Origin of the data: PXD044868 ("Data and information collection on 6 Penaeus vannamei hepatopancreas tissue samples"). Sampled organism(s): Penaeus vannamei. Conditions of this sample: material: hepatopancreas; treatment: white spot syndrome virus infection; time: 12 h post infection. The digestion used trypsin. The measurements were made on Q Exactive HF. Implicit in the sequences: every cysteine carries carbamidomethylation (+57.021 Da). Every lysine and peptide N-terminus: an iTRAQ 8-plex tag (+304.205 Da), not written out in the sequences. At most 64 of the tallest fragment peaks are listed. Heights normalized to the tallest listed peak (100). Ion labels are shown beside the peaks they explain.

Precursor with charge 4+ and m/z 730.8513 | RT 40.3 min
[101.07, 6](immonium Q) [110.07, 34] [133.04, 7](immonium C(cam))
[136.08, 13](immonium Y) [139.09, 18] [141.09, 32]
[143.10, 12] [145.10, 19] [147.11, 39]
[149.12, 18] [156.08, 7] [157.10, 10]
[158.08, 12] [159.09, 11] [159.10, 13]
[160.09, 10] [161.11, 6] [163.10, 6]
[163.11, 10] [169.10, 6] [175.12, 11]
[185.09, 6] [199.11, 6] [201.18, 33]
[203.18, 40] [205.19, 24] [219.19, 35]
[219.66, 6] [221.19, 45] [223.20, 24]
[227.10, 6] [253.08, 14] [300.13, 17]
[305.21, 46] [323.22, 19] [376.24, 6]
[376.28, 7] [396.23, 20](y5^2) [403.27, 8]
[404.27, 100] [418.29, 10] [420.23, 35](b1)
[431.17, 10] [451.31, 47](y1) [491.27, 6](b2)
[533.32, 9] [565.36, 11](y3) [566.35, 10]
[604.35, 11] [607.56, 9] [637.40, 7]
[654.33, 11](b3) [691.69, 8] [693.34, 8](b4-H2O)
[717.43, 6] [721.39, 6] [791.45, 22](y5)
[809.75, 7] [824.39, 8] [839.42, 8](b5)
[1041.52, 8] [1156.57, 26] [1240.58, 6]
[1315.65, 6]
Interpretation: DAYGQNDIDDSMICAGVPEGGK, high, 90%
Modifications: only the fixed ones | Chemical formula: C108[13C]14H194N32[15N]2O44S2 | Calculated mass: 2919.3840 Da | Precursor mass error: -2.7 ppm | Intensity explained: 18% | Bond coverage: 7 of 21 | Measured neutral mass: 2919.376 Da | Stretches of unproven order: G4-Q5, N6-V17, P18-E19